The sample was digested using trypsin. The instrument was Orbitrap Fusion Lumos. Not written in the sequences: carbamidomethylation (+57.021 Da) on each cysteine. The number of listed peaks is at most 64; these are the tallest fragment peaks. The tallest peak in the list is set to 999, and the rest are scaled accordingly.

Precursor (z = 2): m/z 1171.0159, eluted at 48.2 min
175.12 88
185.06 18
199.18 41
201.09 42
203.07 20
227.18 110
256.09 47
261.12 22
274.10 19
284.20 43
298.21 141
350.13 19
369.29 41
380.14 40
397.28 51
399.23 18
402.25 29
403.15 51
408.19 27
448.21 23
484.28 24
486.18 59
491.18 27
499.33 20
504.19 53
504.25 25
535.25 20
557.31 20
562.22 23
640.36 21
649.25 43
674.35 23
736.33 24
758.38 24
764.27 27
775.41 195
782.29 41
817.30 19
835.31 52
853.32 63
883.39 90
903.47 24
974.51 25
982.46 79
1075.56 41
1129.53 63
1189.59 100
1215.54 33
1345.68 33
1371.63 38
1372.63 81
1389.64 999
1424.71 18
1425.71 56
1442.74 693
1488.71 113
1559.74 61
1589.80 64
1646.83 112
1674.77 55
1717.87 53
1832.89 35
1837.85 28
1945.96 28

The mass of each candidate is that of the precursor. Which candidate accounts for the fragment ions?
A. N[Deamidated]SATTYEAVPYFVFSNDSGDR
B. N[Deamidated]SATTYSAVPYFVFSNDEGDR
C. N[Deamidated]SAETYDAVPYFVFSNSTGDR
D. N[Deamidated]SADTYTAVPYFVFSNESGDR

Select C (N[Deamidated]SAETYDAVPYFVFSNSTGDR).

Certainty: confident, 99%
Matched peaks:
mz,ion
175.12,y1
185.06,b2-H2O
201.09,AE internal
203.07,b2
256.09,b3-H2O
261.12,PY internal
274.10,b3
350.13,YDA internal
380.14,TYD internal
403.15,b4
408.19,PYF internal
448.21,y4
486.18,b5-H2O
504.19,b5
535.25,y5
649.25,b6-H2O
736.33,y7
764.27,b7-H2O
782.29,b7
835.31,b8-H2O
853.32,b8
883.39,y8
982.46,y9
1129.53,y10
1371.63,y12-H2O
1372.63,y12-NH3
1389.64,y12
1488.71,y13
1559.74,y14
1674.77,y15
1837.85,y16